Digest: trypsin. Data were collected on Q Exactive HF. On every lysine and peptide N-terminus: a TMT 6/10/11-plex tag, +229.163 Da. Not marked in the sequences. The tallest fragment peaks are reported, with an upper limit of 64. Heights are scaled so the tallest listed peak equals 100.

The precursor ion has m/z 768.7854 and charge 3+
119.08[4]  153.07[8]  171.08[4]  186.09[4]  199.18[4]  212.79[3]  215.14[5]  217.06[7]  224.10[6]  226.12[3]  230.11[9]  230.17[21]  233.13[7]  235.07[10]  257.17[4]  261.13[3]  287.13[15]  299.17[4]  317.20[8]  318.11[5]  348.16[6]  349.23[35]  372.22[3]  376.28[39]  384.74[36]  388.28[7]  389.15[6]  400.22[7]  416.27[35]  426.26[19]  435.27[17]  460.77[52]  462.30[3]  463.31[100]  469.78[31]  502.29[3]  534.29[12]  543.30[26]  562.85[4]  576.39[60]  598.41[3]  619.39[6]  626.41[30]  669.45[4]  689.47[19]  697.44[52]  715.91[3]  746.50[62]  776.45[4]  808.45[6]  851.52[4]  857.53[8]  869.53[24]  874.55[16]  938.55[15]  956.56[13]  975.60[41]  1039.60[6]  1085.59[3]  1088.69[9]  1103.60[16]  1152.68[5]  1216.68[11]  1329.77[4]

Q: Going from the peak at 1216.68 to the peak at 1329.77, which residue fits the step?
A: Delta = 113.09; match: leucine or isoleucine (L/I) (residue mass 113.08).

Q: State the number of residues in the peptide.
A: The peptide is 18 residues long.

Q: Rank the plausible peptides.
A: SVPLAATSM(ox)LITQGLISK
Confidence: 99%

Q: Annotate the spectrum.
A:
- 186.09: internal QG
- 215.14: internal IT
- 217.06: internal SM(ox)-18
- 230.11: internal TQ
- 230.17: tag ion
- 233.13: internal M(ox)L-28
- 235.07: internal SM(ox)
- 261.13: internal M(ox)L
- 287.13: internal TQG
- 299.17: internal QGL
- 317.20: b1
- 348.16: internal SM(ox)L
- 376.28: y1
- 388.28: a2
- 400.22: internal ITQG
- 416.27: b2
- 463.31: y2
- 576.39: y3
- 598.41: a4
- 626.41: b4
- 669.45: a5
- 689.47: y4
- 697.44: b5
- 746.50: y5
- 851.52: b7-18
- 857.53: y6-17
- 869.53: b7
- 874.55: y6
- 938.55: b8-18
- 956.56: b8
- 975.60: y7
- 1039.60: b9-64
- 1085.59: b9-18
- 1088.69: y8
- 1103.60: b9
- 1152.68: prec(2+)
- 1216.68: b10
- 1329.77: b11